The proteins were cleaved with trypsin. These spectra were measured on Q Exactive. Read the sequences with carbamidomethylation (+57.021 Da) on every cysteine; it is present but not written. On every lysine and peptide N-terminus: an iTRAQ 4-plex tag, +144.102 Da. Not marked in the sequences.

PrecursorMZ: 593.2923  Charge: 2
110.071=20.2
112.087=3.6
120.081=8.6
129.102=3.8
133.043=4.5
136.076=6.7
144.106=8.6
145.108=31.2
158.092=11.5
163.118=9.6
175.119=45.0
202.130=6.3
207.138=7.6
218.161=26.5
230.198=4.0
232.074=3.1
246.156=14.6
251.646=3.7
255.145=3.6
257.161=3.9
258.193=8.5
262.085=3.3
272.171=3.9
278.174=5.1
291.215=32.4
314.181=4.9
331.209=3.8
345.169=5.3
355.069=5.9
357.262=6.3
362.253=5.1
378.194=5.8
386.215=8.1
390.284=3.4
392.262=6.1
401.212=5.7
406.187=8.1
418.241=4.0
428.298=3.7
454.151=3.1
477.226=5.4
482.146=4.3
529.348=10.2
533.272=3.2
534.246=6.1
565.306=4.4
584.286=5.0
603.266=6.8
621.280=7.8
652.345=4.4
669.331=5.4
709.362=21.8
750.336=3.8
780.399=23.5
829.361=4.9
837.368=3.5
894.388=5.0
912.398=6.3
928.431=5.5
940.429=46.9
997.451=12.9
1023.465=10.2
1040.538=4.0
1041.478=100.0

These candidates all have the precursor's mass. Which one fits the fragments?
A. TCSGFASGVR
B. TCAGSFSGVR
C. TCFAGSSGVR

B - TCAGSFSGVR. How many b and y ions does each candidate match? 8 for A, 14 for B and 8 for C.

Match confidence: very high
Assignments: immonium R-NH3 = 112.087 | immonium F = 120.081 | immonium C(cam) = 133.043 | tag ion = 145.108 | y1-NH3 = 158.092 | y1 = 175.119 | a1 = 218.161 | internal-CA = 232.074 | b1 = 246.156 | y2-NH3 = 257.161 | y3-NH3 = 314.181 | y3 = 331.209 | a2 = 378.194 | y4-NH3 = 401.212 | b2 = 406.187 | y4 = 418.241 | b3 = 477.226 | b4 = 534.246 | y5 = 565.306 | precursor-H2O++ = 584.286 | b5-H2O = 603.266 | b5 = 621.280 | y6 = 652.345 | y7 = 709.362 | b6-H2O = 750.336 | y8 = 780.399 | b7-H2O = 837.368 | b8-H2O = 894.388 | b8 = 912.398 | y9 = 940.429